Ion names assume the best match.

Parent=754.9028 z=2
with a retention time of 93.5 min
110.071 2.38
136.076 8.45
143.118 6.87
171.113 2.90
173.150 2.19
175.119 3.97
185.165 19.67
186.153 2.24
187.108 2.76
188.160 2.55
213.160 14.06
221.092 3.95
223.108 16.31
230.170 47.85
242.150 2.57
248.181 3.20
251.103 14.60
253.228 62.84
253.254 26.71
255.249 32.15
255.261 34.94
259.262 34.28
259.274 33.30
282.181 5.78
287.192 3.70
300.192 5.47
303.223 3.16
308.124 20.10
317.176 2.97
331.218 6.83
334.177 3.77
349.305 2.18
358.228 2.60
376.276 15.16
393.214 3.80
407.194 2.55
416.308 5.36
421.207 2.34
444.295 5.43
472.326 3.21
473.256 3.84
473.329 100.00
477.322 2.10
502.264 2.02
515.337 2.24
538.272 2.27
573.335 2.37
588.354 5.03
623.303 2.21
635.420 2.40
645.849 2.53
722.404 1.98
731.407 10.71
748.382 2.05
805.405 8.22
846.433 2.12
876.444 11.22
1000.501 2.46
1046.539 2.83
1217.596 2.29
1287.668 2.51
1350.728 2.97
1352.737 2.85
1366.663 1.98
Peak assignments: {"y1 +K(tmt)": 376.276, "y2 +P": 473.329, "y3 +D": 588.354, "y4 +C(cam)": 748.382, "y5 +G": 805.405, "y6 +A": 876.444, "b2 +LV": 213.160, "b3 +S": 300.192, "b3-H2O": 282.181, "b5-H2O": 502.264, "a2": 185.165, "int. GIA": 242.150, "int. SYG": 308.124, "int. YGI": 334.177, "int. VSYG": 407.194, "int. SYGI": 421.207, "Imm-Y": 136.076, "cleaved tag": 230.170}
Call: LVSYGIAGC(cam)DPK(tmt)
Estimated confidence: high, 99%
Modifications: carbamidomethylation on C9 and a TMT 6/10/11-plex tag on K12; Chemical formula: C64[13C]4H110N15[15N]O20S; Theoretical neutral mass: 1507.7908 Da; Cleavages seen: 8 of 11

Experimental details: Organism of origin: Mytilus galloprovincialis. Conditions of this sample: material: oocytes; multiplexed conditions: seawater control, DMSO 1.5 M, ethylene glycol 1.5 M, each cryoprotectant with flash freezing or monitored slow freezing; fraction: 4. Cleavage enzyme: trypsin. The mass spectrometer used for acquisition was LTQ Orbitrap Elite.